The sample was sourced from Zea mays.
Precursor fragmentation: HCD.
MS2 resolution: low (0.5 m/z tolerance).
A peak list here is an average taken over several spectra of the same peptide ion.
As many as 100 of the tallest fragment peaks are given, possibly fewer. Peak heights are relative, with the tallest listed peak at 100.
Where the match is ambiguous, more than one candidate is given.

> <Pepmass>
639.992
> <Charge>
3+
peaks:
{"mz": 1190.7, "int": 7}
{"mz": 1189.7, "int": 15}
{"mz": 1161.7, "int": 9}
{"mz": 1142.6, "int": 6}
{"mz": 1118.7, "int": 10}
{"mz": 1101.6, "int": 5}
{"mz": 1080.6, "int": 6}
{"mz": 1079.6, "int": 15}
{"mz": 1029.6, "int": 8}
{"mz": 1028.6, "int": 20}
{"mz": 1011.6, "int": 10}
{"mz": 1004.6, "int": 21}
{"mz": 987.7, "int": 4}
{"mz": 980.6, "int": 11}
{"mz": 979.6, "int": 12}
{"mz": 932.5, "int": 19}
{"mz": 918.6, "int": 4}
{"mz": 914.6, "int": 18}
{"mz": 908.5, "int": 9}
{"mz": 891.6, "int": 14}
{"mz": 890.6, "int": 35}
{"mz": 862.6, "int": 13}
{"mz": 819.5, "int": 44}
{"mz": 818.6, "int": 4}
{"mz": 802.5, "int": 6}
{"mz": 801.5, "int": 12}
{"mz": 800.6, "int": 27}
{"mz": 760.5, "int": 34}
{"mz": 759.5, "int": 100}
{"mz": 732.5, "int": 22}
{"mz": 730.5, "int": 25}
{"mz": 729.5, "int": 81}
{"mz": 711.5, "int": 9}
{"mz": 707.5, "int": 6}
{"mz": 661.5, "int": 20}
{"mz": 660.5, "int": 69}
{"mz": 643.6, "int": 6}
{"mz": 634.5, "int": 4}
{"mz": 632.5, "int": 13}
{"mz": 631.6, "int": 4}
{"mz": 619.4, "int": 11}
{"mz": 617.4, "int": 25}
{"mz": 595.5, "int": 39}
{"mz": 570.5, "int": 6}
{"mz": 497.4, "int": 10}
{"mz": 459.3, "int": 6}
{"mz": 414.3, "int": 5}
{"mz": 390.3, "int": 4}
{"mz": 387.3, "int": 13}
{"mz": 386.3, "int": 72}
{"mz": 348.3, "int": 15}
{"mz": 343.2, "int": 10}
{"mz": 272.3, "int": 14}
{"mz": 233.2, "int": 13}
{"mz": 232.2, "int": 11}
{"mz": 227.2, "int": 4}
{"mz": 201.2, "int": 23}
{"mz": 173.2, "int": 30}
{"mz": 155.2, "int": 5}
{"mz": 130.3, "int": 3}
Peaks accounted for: 232.2 (y2), 386.3 (y4), 729.5 (y7), 800.6 (y8), 914.6 (y9), 1028.6 (y10), 660.5 (b6), 759.5 (b7), 890.6 (b8), 1004.6 (b9), 1118.7 (b10), 1189.7 (b11), 595.5 (b11^2), 497.4 (y5-H2O), 711.5 (y7-H2O), 1011.6 (y10-NH3), 1142.6 (y11-NH3), 343.2 (b3-H2O), 459.3 (b4-NH3), 1101.6 (b10-NH3), 632.5 (a6), 862.6 (a8), 387.3 (y4 isotope), 661.5 (b6 isotope), 730.5 (y7 isotope), 760.5 (b7 isotope), 801.5 (y8 isotope), 891.6 (b8 isotope), 1029.6 (y10 isotope), 1190.7 (b11 isotope)
Call: RFGDIAVMNNALTEGPGR
Reliability: very likely, 90%
Chemical formula: C81H132N26O26S | Calculated monoisotopic mass: 1916.9527 Da | Matched intensity: 68%